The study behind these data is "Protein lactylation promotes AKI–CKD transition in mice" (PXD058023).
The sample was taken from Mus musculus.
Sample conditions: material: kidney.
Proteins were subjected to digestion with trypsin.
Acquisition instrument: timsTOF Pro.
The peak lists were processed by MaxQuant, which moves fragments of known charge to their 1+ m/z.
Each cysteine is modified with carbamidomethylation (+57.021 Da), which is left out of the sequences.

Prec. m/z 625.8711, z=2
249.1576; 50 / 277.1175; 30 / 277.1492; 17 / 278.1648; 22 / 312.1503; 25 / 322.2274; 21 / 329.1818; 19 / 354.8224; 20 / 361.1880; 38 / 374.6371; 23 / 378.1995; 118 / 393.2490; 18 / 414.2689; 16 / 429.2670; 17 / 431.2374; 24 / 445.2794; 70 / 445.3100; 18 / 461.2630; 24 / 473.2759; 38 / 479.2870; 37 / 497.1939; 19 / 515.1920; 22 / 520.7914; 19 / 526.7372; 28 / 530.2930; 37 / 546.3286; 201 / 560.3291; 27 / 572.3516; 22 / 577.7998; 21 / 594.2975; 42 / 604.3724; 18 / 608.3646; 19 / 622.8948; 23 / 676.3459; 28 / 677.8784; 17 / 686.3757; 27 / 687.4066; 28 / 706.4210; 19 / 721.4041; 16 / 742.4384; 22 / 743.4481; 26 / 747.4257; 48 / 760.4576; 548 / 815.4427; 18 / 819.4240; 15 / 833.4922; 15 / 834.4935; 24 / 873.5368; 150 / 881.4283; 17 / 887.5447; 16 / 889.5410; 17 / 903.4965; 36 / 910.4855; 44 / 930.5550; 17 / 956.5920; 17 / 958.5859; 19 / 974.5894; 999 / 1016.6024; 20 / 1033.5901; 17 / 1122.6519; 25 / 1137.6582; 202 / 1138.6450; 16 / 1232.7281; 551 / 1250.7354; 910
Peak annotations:
y5: 546.3286
y6 +K(hib): 760.4576
y7 +L: 873.5368
y8 +T: 974.5894
y9 +Y: 1137.6582
b2 +LY: 277.1492
b3 +T: 378.1995
b6 +LK(hib)Q: 833.4922
b8 +SL: 1033.5901
y6-H2O: 742.4384
y8-H2O: 956.5920
y8-NH3 2+: 479.2870
y9-H2O 2+: 560.3291
b4-H2O: 473.2759
b5-H2O: 687.4066
b7-NH3: 903.4965
a2: 249.1576
precursor: 1250.7354
int. QSL: 329.1818
Peptide candidates: {"LYTLK(hib)QSLAK": 0.90}
Precursor error: -0.4 ppm | Explained intensity: 68% | Bond coverage: 7 of 9 | Neutral mass: 1249.728 Da | Order not shown by the fragments: S7-L8, A9-K10